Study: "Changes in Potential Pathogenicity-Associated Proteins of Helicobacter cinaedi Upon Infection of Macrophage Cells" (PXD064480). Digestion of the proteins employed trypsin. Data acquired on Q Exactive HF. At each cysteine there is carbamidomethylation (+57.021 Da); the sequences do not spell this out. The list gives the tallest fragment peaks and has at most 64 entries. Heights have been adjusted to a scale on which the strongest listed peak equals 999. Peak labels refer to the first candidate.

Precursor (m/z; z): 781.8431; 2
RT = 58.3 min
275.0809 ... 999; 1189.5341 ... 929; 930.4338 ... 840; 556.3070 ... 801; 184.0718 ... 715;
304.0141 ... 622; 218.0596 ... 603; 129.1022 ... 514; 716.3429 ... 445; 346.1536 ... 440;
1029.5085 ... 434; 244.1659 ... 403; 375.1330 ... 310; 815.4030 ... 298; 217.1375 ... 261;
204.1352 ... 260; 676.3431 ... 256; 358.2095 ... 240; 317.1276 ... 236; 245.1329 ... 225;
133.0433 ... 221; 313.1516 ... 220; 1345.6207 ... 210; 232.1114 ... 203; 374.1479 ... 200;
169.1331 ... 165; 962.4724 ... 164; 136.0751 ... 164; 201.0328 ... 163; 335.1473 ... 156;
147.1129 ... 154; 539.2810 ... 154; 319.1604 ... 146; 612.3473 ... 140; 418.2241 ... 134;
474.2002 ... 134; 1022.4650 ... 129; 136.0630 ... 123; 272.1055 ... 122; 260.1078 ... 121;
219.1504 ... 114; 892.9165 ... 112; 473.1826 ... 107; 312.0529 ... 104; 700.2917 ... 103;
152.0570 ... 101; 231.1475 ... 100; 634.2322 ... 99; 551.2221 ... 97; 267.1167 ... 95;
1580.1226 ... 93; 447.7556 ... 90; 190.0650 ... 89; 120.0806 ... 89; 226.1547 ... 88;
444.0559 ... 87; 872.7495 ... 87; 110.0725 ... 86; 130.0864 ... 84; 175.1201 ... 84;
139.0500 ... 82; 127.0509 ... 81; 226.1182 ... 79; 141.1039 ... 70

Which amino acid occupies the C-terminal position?
Lysine (K).

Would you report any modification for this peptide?
Nope.

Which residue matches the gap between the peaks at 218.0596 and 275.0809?
It works out to 57.0213, which fits glycine (G) (residue mass 57.0215).

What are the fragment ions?
147.1129: y1 +K
244.1659: y2 +P
358.2095: y3 +N
556.3070: y5 +PT
716.3429: y6 +C
815.4030: y7 +V
930.4338: y8 +D
1029.5085: y9 +V
1189.5341: y10 +C
1345.6207: y12 +GV
218.0596: b2 +GC
275.0809: b3 +G
374.1479: b4 +V
129.1022: y1-H2O
130.0864: y1-NH3
226.1547: y2-H2O
539.2810: y5-NH3
190.0650: a2
346.1536: a4
232.1114: internal VC-CO
260.1078: internal VC
313.1516: internal PTN
317.1276: internal CGV
375.1330: internal CVD
473.1826: internal CPTN
474.2002: internal VCVD
133.0433: imm(C(cam))

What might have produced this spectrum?
1. GCGVCVDVCPTNPK (0.99)

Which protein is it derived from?
Pyruvate flavodoxin oxidoreductase subunit delta (porD, A0AAI8MLW5), residues 93 to 106.

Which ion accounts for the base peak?
The peak at m/z 275.0809 comes from b3, that is, the first 3 residues (GCG), charge 1+.

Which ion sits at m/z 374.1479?
m/z 374.1479 is due to b4, that is, the first 4 residues (GCGV), charge 1+.

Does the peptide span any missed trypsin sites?
Missed sites: 0.